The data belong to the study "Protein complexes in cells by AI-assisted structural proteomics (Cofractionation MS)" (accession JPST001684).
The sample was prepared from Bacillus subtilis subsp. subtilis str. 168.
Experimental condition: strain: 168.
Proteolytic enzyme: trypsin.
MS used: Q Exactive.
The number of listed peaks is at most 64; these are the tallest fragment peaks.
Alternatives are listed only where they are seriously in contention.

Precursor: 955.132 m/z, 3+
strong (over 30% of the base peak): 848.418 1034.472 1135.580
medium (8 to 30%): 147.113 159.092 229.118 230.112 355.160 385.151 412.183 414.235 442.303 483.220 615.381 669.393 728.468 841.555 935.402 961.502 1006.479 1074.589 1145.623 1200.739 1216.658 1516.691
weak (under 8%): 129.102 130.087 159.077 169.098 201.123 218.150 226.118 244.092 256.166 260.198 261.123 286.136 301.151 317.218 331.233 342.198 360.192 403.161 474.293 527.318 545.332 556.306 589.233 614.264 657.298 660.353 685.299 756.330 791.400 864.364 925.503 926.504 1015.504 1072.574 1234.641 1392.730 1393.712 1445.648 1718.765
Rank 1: RGEFMNEAVPAGEGAMAAILGMDAE(me)ALK
Confidence in the match: 90%
Calculated mass: 2862.3714 Da
From protein: Malonyl CoA-acyl carrier protein transacylase (fabD, P71019)
Protein's organism: Bacillus subtilis
Neutral mass: 2862.374 Da
Residues the ladder does not order: R1-E7, P10-G14
Labelled peaks:
129.102  y1-H2O
130.087  y1-NH3
147.113  y1
169.098  internal PA
226.118  internal PAG
244.092  internal NE
256.166  internal AAI
260.198  y2
331.233  y3
355.160  internal PAGE
412.183  internal PAGEG
474.293  y4
483.220  internal PAGEGA
527.318  y5-H2O
545.332  y5
660.353  y6
791.400  y7
848.418  y8
864.364  b7
935.402  b8
961.502  y9
1006.479  a9
1034.472  b9
1074.589  y10
1145.623  y11
1216.658  y12
1445.648  b14
1516.691  b15
1718.765  b17